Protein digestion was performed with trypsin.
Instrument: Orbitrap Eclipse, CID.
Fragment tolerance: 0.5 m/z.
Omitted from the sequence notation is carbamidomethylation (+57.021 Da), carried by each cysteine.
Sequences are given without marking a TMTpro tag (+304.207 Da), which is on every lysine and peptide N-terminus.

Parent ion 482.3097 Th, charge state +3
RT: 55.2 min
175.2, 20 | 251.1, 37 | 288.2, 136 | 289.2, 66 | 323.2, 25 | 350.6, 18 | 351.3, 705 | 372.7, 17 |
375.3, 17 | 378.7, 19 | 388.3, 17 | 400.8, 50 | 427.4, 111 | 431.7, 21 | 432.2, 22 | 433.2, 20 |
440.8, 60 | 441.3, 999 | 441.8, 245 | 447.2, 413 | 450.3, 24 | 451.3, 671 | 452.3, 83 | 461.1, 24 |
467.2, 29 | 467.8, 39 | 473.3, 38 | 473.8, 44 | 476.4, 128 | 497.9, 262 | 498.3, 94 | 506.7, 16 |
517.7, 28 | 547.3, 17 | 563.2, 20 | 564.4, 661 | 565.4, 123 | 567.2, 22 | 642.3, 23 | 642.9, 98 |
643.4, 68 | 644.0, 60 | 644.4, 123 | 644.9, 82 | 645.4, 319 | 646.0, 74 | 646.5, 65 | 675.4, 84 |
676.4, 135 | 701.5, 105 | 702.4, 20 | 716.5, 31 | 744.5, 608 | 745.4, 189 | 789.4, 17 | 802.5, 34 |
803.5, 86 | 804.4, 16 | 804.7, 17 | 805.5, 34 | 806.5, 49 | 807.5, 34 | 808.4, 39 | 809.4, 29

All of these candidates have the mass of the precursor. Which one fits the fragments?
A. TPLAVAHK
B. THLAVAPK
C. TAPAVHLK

Option C: TAPAVHLK. b and y ions matched in the spectrum: 2 for A, 3 for B and 9 for C.

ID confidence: confident
Annotated peaks: 351.3: y3^2, 400.8: y4^2, 441.3: b6^2, 451.3: y1, 452.3: y1 M+1, 497.9: b7^2, 564.4: y2, 565.4: y2 M+1, 645.4: b4, 701.5: y3, 702.4: y3 M+1, 744.5: b5, 745.4: b5 M+1